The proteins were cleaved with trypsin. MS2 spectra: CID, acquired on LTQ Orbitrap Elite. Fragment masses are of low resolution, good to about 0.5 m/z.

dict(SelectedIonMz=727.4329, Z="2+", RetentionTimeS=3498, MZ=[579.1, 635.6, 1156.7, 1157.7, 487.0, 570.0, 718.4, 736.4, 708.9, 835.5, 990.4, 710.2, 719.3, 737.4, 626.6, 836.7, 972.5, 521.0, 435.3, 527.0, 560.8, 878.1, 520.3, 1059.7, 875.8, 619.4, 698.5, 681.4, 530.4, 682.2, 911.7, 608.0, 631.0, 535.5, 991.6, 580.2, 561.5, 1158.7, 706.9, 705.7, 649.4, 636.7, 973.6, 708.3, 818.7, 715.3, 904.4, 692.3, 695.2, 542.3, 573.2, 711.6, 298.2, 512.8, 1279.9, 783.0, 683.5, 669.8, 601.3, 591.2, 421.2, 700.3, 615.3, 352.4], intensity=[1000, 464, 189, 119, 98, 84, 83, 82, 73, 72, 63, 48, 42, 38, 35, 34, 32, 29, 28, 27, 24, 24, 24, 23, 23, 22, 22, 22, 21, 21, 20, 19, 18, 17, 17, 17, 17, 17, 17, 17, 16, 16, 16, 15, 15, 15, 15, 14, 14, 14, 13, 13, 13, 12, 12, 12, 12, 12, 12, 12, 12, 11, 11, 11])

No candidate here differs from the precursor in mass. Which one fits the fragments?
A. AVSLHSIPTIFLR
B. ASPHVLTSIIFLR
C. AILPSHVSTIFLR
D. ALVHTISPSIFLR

Result: C, AILPSHVSTIFLR. b and y ion matches: 7 for A, 4 for B, 16 for C and 5 for D.

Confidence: 0.99
Identified fragments: 435.3 [y3], 736.4 [y6], 835.5 [y7], 972.5 [y8], 487.0 [y8++], 1059.7 [y9], 1156.7 [y10], 579.1 [y10++], 635.6 [y11++], 619.4 [b6], 570.0 [y10-H2O++], 737.4 [y6 isotope], 836.7 [y7 isotope], 973.6 [y8 isotope], 1157.7 [y10 isotope]